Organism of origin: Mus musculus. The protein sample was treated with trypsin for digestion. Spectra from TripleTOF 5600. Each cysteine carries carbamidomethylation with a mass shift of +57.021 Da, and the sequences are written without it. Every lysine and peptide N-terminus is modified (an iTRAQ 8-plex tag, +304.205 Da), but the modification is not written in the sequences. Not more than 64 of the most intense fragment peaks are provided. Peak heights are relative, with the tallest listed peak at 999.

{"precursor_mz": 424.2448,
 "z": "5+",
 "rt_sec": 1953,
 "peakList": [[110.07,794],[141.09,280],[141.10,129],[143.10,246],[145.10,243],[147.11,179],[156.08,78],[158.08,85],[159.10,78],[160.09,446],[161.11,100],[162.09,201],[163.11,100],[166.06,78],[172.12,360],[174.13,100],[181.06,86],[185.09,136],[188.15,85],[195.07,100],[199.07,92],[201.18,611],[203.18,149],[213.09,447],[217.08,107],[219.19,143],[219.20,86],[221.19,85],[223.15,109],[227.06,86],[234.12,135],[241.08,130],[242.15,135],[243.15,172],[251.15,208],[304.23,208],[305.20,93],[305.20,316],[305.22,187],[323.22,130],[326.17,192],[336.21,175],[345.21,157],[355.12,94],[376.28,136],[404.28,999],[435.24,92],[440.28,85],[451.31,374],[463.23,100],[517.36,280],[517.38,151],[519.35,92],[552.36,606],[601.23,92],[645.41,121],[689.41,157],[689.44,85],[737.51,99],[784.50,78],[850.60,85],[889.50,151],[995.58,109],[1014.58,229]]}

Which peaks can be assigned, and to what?
* 451.31 = y1 +K
* 552.36 = y2 +T
* 689.41 = y3 +H
* 345.21 = y3^2
* 1014.58 = y6 +PDL
* 404.28 = b1 +V
* 517.36 = b2 +L
* 645.41 = b3 +Q
* 889.50 = b5 +ED
* 336.21 = y3-18^2
* 784.50 = y4-18
* 376.28 = a1
* 463.23 = PDLH internal
* 110.07 = imm H

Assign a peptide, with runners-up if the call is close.
VLQEDTLPDLHTK [very strong]

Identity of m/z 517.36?
Ion b2 is the peak at m/z 517.36: the first 2 residues (VL), charge 1+.